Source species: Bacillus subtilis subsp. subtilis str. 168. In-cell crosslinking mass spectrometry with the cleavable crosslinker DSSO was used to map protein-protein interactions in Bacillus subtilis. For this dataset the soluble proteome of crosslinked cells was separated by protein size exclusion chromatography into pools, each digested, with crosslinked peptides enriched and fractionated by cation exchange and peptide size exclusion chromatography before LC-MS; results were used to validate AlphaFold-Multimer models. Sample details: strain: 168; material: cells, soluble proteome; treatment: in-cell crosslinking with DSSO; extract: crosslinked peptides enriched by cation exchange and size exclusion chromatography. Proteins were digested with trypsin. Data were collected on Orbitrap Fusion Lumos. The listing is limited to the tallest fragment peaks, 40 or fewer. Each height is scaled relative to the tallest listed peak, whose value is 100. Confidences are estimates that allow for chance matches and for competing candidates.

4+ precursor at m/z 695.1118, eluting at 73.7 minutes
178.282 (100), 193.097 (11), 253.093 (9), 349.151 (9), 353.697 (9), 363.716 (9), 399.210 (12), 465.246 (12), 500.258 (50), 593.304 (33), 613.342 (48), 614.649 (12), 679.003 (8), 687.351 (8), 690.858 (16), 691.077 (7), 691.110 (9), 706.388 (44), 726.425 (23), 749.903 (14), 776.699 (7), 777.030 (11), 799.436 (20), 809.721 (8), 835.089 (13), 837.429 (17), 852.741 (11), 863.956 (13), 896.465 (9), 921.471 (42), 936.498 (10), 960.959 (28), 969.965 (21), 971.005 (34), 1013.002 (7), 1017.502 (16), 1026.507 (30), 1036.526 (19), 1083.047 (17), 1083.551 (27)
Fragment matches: {"y3": 399.210, "y4": 500.258, "y5": 613.342, "y6": 726.425, "y6(2+)": 363.716, "y13(2+)": 749.903, "y14(2+)": 799.436, "y15(2+)": 863.956, "y16(2+)": 921.471, "y16(3+)": 614.649, "y17(2+)": 971.005, "y18(2+)": 1036.526, "b2": 253.093, "b4": 465.246, "b5": 593.304, "b6": 706.388, "b6(2+)": 353.697, "b7": 837.429, "b8": 936.498, "b17(2+)": 969.965, "b18(2+)": 1026.507, "b19(2+)": 1083.047, "b17-18(2+)": 960.959, "b18-18(2+)": 1017.502, "p-17(4+)": 690.858, "p-17(4+) iso1": 691.110, "b19(2+) iso1": 1083.551}
Assignment: HDVLQLMVDEVAERDTSILITSHR (0.99)
Modifications: none | Molecular formula: C118H197N35O40S | Error: +0.1 ppm | Matched intensity: 74% | Protein match: ABC transporter ATP-binding protein YtrB (ytrB, O34641)